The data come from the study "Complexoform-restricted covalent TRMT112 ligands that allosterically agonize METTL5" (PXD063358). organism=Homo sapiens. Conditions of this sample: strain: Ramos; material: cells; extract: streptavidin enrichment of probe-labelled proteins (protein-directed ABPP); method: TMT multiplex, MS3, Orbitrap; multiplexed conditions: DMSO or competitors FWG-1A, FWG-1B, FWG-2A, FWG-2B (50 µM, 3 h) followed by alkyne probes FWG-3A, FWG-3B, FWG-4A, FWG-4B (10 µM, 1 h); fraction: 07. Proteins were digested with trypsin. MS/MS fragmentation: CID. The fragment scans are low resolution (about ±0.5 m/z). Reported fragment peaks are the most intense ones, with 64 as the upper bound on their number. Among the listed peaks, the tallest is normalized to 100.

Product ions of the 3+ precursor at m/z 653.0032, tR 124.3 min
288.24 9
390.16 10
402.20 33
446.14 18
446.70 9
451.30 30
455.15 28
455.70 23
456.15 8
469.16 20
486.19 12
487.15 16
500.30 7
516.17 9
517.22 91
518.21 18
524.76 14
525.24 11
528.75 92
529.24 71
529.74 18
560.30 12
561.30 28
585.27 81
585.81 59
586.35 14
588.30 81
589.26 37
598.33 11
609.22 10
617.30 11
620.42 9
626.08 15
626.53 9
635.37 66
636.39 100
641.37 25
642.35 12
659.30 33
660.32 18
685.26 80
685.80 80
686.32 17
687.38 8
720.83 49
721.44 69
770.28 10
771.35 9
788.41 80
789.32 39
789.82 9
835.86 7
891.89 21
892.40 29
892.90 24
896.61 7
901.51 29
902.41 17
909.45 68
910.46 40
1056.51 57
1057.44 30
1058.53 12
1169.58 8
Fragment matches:
* 288.24 = y2
* 402.20 = y3
* 517.22 = y4
* 588.30 = y5
* 659.30 = y6
* 788.41 = y7
* 901.51 = y8
* 451.30 = y8++
* 524.76 = y9++
* 560.30 = y10++
* 909.45 = b5
* 1056.51 = b6
* 1169.58 = b7
* 585.27 = b7++
* 685.26 = b9++
* 720.83 = b10++
* 835.86 = b12++
* 891.89 = b13++
* 500.30 = y4-NH3
* 518.21 = y4 isotope
* 589.26 = y5 isotope
* 660.32 = y6 isotope
* 789.32 = y7 isotope
* 902.41 = y8 isotope
* 910.46 = b5 isotope
* 1057.44 = b6 isotope
Top candidate: [+304.2071]-VEW[+31.9898]SAFLEAADNLR
Estimated probability: 0.85
Alternative assignments: another sequence or form, 0.15
PTMs: a TMTpro tag on the N-terminus and dioxidation on W3
Molecular formula: C81[13C]7H134N20[15N]2O28
Calculated mass: 1955.9913 Da
Precursor mass error: -1.8 ppm
Share of listed intensity explained: 50%
From protein: Multifunctional methyltransferase subunit TRM112-like protein (TRMT112, Q9UI30)
Position in protein: 49-62
Species: Homo sapiens
Observed mass: 1955.988 Da